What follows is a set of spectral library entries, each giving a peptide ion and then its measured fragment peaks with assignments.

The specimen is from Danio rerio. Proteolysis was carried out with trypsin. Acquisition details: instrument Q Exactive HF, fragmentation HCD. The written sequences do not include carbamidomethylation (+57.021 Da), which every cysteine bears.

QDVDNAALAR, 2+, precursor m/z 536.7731
142.122 82
147.113 298
149.045 135
167.056 122
175.119 126 y1+
187.143 81
195.076 88
216.249 231
216.282 605
216.309 131
216.335 79
217.355 123
217.374 198
217.393 188
217.412 127
226.082 140 b2-H2O+
230.114 677
231.114 91
239.094 87
246.154 86 y2+
281.051 152
292.164 127
299.029 94
299.062 944
300.062 141
303.965 97
304.002 179
310.175 999
329.181 178
344.977 89
359.027 122
359.237 123 y3+
390.149 78
415.034 293
430.274 151 y4+
430.461 66
501.317 122 y5+
502.250 571
518.237 94
527.766 426 p-H2O++
613.286 85
615.354 235 y6+
730.380 236 y7+
743.390 189
793.342 86
829.448 158 y8+
842.467 391
857.329 192
958.391 96
Estimated confidence: 0.99

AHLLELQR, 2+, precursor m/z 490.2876
147.113 169
161.672 73
166.061 158
175.119 303 y1+
181.108 199 a2+
192.077 280
201.124 121
202.107 193
209.104 935 b2+
213.033 743
216.954 219
216.980 556
223.154 75
226.082 78
234.145 73
246.134 118
289.161 103
303.982 226
322.187 337 b3+
338.099 75
355.122 83
383.761 119
416.263 123 y3+
439.169 88
454.768 233 y7++
460.286 224
472.768 106
480.748 228
507.996 77
545.302 184 y4+
605.912 80
607.356 199
658.385 548 y5+
663.261 78
736.394 107
753.322 111
771.473 999 y6+
Estimated confidence: 0.99

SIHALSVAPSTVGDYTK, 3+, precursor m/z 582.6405
147.113 296 y1+
157.097 150 VG internal
159.077 363
185.092 214 PS internal
207.113 120
215.139 242
228.136 134
235.108 266
258.145 161 SVA internal
270.109 200
279.121 153
296.448 112
297.133 144
303.970 410
304.013 228
337.126 123
338.182 243 b3+
340.709 215
356.183 148
372.033 281
384.148 128
385.155 136
400.217 140
409.219 368 b4+
411.226 253 y3+
466.231 146
484.240 693 y9++
504.776 117
522.304 482 b5+
537.273 230
540.811 125
547.069 268
565.077 999
573.321 127 b12-H2O++
584.275 228
591.324 382 b6-H2O+
599.335 190
609.337 352 b6+
641.783 163
642.287 299
662.368 161
678.309 156
682.338 401 y6+
690.397 884 b7-H2O+
690.521 171
691.386 204
708.403 165 b7+
761.429 144 b8-H2O+
779.443 682 b8+
783.389 477 y7+
797.449 139
870.427 746 y8+
880.405 379
949.450 164
966.512 225
967.473 790 y9+
Estimated confidence: 0.99

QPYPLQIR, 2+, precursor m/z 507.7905
175.119 265 y1+
180.113 76
187.108 89
199.180 208
202.107 91
208.108 228 b2-H2O+
209.093 134 b2-NH3+
211.141 74
213.033 101
216.196 999
227.175 111
246.156 601
247.112 157
283.143 309
288.202 100 y2+
303.975 185
313.703 232 y5++
352.206 196
357.373 70
361.185 149 a3+
386.305 69
406.225 113
407.230 383
416.265 131 y3+
420.997 77
460.317 180
476.212 209
498.786 765 p-H2O++
502.283 82
559.297 115
561.298 147
587.240 172
590.275 94
605.718 144
623.337 80
623.817 129
626.397 517 y5+
675.303 107
689.357 160
703.363 281
703.827 259
704.347 238
788.428 177
789.459 278 y6+
851.430 129
Estimated confidence: 0.98